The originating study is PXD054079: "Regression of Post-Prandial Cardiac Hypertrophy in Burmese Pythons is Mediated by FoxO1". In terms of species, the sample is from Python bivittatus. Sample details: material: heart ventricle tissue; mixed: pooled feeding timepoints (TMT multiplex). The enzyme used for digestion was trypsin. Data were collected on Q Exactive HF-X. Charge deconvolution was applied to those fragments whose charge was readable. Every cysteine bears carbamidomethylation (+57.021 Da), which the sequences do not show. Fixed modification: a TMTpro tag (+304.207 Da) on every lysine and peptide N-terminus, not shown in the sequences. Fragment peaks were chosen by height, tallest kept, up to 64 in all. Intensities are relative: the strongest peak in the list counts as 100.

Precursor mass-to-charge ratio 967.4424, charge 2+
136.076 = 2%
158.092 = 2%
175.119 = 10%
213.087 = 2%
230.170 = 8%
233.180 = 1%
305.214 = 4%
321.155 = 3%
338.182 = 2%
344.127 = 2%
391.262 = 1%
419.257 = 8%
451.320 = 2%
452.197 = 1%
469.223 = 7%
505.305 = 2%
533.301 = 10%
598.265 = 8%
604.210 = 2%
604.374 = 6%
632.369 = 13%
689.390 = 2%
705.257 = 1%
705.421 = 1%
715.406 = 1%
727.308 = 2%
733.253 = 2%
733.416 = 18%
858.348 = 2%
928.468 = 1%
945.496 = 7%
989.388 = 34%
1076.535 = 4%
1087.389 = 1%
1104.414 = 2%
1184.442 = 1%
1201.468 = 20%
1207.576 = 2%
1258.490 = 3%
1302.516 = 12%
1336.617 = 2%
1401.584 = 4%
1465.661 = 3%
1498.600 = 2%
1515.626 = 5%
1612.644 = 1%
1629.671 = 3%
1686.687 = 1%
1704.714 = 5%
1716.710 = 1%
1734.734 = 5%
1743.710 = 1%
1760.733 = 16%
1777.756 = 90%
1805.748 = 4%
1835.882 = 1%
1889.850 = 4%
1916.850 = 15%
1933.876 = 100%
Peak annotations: y1 +R = 175.119, y2 +Y = 338.182, y3 +M = 469.223, y4 +E = 598.265, y5 +E = 727.308, y6 +M = 858.348, y7 +M = 989.388, y8 +D = 1104.414, y9 +P = 1201.468, y10 +T = 1302.516, y11 +V = 1401.584, y12 +N = 1515.626, b1 +N = 419.257, b2 +N = 533.301, b3 +V = 632.369, b4 +T = 733.416, b6 +PD = 945.496, b7 +M = 1076.535, b8 +M = 1207.576, b9 +E = 1336.617, b10 +E = 1465.661, y1-NH3 = 158.092, y2-NH3 = 321.155, y3-NH3 = 452.197, y8-NH3 = 1087.389, y9-NH3 = 1184.442, y12-NH3 = 1498.600, b4-H2O = 715.406, b6-NH3 = 928.468, a1 = 391.262, a2 = 505.305, a3 = 604.374, a4 = 705.421, p = 1933.876, internal PD = 213.087, internal PDM = 344.127, internal PDMME = 604.210, internal PDMMEE = 733.253, Imm-Y = 136.076, tag ion = 305.214
Peptide: NNVTPDMMEEMYR
Estimated confidence: firm
Modifications: only the fixed ones | Calculated mass: 1932.8704 Da | Error: -0.1 ppm | Bonds covered: 12 of 12 | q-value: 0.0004 | Protein match: 60S ribosomal protein L5 (RPL5, A0A9F2R5Y4) | Residues: 229-241 | Species: Python bivittatus | Neutral mass: 1932.870 Da